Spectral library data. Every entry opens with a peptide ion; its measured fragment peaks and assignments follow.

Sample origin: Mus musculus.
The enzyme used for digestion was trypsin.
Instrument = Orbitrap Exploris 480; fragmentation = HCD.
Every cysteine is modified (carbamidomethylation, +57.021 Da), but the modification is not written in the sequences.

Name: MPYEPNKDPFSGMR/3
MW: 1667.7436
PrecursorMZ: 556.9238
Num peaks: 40
120.081 11 imm. F
129.102 21
133.043 15
136.076 100 imm. Y
158.101 11
175.120 23 y1
203.121 52
231.117 15
233.130 14
261.124 16
276.134 14
333.189 20
345.225 36
347.672 23 y6(2+)
390.162 16
422.696 24
434.237 51
450.214 25 y4
455.224 16 int PNKD
501.247 63
513.239 17 y13(3+)
552.316 12
566.264 10 y10-NH3(2+)
574.780 39 y10(2+)
597.294 50
630.295 16 y11-H2O(2+)
646.841 19
647.329 20
665.392 12
694.334 88 y6
720.831 15 y12(2+)
769.358 40 y13(2+)
797.428 12
809.355 17 y7
810.372 26
844.376 11
881.474 68
904.434 30
912.454 17
1148.548 20 y10
Assignment confidence: 0.99

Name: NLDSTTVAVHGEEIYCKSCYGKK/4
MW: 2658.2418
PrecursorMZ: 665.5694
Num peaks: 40
129.102 20 y1-H2O
136.076 18 imm. Y
147.113 14 y1
155.118 8
183.113 16
200.140 100 a2
228.135 30 b2
387.151 12
572.782 17
597.277 8 y9(2+)
643.643 8 y16(3+)
644.306 8
656.825 13
657.313 36
657.564 8
663.036 10
663.178 8
676.670 8 y17(3+)
710.345 17 y18(3+)
723.359 8
738.356 8
742.360 10 y6
744.020 13 y19(3+)
773.037 22 y20(3+)
805.386 8
805.708 12
806.053 8
811.381 49 y13(2+)
812.035 27
846.741 8
852.742 11
879.905 31 y14(2+)
929.435 18 y15(2+)
947.458 9
964.953 42 y16(2+)
966.472 8
1014.494 19 y17(2+)
1065.033 11 y18(2+)
1065.518 16
1095.520 10
Assignment confidence: 0.99